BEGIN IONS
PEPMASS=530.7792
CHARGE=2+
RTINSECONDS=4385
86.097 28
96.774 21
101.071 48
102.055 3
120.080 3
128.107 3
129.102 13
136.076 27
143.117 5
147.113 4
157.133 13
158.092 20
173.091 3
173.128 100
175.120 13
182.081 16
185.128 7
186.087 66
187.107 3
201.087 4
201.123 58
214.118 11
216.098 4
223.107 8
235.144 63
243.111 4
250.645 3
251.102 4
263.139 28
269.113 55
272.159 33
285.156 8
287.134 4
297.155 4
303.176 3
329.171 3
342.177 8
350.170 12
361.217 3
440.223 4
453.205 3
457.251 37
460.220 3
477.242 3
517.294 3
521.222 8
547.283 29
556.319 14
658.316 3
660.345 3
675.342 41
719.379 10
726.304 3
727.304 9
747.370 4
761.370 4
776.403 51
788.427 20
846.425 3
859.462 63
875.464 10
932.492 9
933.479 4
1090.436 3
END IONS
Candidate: (+57.02)-AGVGYVPQGR, probable, 85%
Chemical formula: C46H73N15O14 | Calculated mass: 1059.5461 Da | Mass error: -2.2 ppm | Matched intensity: 32% | Cleavages seen: 7 of 9 | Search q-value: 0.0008 | Neutral mass: 1059.544 Da | Residues the ladder does not order: P7-G9
Annotated peaks:
101.071	a(1)
136.076	Y immonium
158.092	a(2)
175.120	y(1)
186.087	b(2)
214.118	internal GVG
285.156	b(3)
342.177	b(4)
440.223	y(4)-NH3
457.251	y(4)
556.319	y(5)
719.379	y(6)
776.403	y(7)
875.464	y(8)
932.492	y(9)

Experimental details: Recorded for this sample: organism: Synechococcus; treatment: cyanophage infection. Protease: trypsin. The spectra come from Q Exactive, and fragmentation was by HCD.